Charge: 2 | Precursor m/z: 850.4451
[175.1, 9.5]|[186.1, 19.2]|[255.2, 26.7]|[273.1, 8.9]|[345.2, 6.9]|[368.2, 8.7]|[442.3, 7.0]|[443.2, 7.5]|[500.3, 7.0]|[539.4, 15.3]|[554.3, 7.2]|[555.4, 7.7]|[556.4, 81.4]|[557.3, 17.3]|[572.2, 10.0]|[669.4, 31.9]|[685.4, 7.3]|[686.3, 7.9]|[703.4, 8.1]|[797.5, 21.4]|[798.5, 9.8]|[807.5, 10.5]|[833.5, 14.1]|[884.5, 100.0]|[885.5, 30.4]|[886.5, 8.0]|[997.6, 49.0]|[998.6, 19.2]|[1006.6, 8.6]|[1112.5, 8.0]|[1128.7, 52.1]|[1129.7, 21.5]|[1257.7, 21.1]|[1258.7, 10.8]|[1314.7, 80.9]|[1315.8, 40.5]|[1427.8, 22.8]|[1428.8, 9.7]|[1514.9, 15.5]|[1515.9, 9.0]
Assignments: y1 +R (175.1), y5 (556.4), y6 +L (669.4), y7 +Q (797.5), y8 +S (884.5), y9 +I (997.6), y10 +M (1128.7), y11 +E (1257.7), y12 +G (1314.7), y13 +L (1427.8), y14 +S (1514.9), b2 +NA (186.1), b3 +S (273.1), b5 +LG (443.2), b6 +E (572.2), b7 +M (703.4), y4-NH3 (442.3), y5-NH3 (539.4), b3-H2O (255.2), b4-H2O (368.2), b6-H2O (554.3), b6-NH3 (555.4), b7-H2O (685.4), b7-NH3 (686.3), y5 13C (557.3), y8 13C (885.5), y9 13C (998.6), y10 13C (1129.7), y11 13C (1258.7), y12 13C (1315.8), y13 13C (1428.8), y14 13C (1515.9)
Best candidate: NASLGEMISQLPQGVR, probability 0.99
Mods: none
Calculated monoisotopic mass: 1698.8723 Da
Precursor error: +2.0 ppm
Intensity explained: 91%
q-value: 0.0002
Precursor neutral mass: 1698.876 Da

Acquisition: Experimental condition: organism: enrichment culture (Acetobacterium wieringae and Comamonas sp.); material: cells; medium: H2/bicarbonate minimal medium; treatment: no isoprene; time: 10 days. Protease for the digest: trypsin. Fragment spectra were generated by HCD and measured on Orbitrap Fusion Lumos. Fragment masses are of low resolution, good to about 0.5 m/z.